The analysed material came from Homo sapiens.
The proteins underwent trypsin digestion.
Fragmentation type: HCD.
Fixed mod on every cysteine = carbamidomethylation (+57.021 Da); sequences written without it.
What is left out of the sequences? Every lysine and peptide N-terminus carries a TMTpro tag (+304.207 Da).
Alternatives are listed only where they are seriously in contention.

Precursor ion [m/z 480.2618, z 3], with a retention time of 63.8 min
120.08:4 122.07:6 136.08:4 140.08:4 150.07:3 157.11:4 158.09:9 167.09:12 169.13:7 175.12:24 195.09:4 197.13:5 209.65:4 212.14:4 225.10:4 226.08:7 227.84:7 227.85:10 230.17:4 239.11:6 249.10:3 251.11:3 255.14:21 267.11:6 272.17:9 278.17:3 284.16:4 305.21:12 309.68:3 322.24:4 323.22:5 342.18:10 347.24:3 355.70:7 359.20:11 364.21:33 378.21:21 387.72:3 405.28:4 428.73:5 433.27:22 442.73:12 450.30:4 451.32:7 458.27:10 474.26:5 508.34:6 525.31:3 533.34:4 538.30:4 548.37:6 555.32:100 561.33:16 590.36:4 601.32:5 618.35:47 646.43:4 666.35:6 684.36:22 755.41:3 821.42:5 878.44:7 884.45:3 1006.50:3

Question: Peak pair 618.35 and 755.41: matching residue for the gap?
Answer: Difference 137.06, in line with histidine (H) (residue mass 137.06).

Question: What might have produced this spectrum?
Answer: QQGHEPVSPR - 99%

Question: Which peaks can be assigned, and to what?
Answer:
y(1)-H2O	157.11
y(1)-NH3	158.09
GH-CO internal	167.09
PV-CO internal	169.13
y(1)	175.12
GH internal	195.09
PV internal	197.13
HE-CO internal	239.11
HE-H2O internal	249.10
y(2)-NH3	255.14
HE internal	267.11
y(2)	272.17
y(5)(2+)	278.17
PVS internal	284.16
whole tag	305.21
y(3)-NH3	342.18
y(3)	359.20
b(4)(2+)	378.21
a(1)	405.28
b(1)	433.27
b(5)(2+)	442.73
y(4)	458.27
precursor-H2O(3+)	474.26
a(2)	533.34
y(5)-NH3	538.30
y(5)	555.32
b(2)	561.33
a(3)	590.36
b(3)-NH3	601.32
b(3)	618.35
y(6)-H2O	666.35
y(6)	684.36
b(4)	755.41
y(7)	821.42
y(8)	878.44
b(5)	884.45
y(9)	1006.50

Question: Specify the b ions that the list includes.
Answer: b1, b2, b3, b4 and b5.